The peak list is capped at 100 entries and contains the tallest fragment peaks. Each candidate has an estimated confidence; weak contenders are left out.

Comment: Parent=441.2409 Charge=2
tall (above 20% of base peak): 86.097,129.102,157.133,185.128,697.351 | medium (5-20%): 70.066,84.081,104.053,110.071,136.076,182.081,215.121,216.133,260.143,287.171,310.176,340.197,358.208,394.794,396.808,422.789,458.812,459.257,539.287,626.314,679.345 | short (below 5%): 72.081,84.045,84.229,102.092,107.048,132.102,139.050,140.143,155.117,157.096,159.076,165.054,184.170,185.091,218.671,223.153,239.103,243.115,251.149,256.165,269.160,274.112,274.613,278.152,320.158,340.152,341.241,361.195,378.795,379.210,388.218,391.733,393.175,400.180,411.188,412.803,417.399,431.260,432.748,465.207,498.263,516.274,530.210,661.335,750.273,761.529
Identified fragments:
* 84.08 = Imm-K-NH3
* 86.10 = Imm-L/I
* 136.08 = Imm-Y
* 157.13 = a2
* 159.08 = int(AS)
* 182.08 = y1
* 185.13 = b2
* 216.13 = int(SK)
* 239.10 = y2
* 256.17 = b3
* 269.16 = int(ASK-H2O)
* 287.17 = int(ASK)
* 340.15 = y3
* 358.21 = int(ASKA)
* 388.22 = int(SKAT)
* 393.18 = y4-H2O
* 411.19 = y4
* 539.29 = y5
* 626.31 = y6
* 679.35 = y7-H2O
* 697.35 = y7
Top hit: ALASKATGY (firm)
Formula: C39H64N10O13 | Calculated mass: 880.4654 Da | Precursor error: +2.1 ppm | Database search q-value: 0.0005 | Precursor neutral mass: 880.467 Da | Residues whose order the peaks leave open: A1-L2

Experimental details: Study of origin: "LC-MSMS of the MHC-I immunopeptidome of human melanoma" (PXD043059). The sample originates from Homo sapiens. Conditions of this sample: extract: MHC class I immunoprecipitated peptides. The analysis was done without digesting the sample with a protease. What were the spectra measured on? orbitrap.